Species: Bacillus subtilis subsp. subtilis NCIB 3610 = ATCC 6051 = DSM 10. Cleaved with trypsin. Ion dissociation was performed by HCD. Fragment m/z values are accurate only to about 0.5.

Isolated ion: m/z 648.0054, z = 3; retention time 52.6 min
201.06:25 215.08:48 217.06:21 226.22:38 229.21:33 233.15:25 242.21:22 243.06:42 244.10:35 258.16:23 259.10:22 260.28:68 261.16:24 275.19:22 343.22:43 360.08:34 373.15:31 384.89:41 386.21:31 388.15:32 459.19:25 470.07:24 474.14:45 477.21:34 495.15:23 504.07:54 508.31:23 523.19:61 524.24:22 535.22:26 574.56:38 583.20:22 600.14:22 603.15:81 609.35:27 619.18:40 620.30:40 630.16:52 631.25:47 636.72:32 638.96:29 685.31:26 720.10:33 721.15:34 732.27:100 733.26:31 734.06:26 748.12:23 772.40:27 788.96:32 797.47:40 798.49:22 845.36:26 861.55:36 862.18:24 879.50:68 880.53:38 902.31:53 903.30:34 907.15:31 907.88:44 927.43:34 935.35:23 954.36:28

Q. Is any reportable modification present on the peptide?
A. No modifications to list.

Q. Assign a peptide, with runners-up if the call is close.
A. GYKQEDVDKFLDMIIK (99%)

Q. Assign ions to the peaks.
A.
y2+ 260.28
y3+ 373.15
y5+ 619.18
y6+ 732.27
y7+ 879.50
y13++ 797.47
y14++ 861.55
b4+ 477.21
b6+ 721.15
b8+ 935.35
b12++ 720.10
b4-H2O+ or b8-H2O++ 459.19
y4+ or y8++ 504.07
y7+ iso1 880.53

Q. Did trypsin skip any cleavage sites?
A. The sequence shows 2: after K3 and K9.

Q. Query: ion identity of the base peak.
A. The peak at m/z 732.27 is y6+: the last 6 residues (LDMIIK), charge 1+.

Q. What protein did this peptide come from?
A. Cell cycle protein GpsB (gpsB, P0CI74), residues 24 to 39.

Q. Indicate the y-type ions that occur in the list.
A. y2, y3, y5, y6, y7, y13 and y14.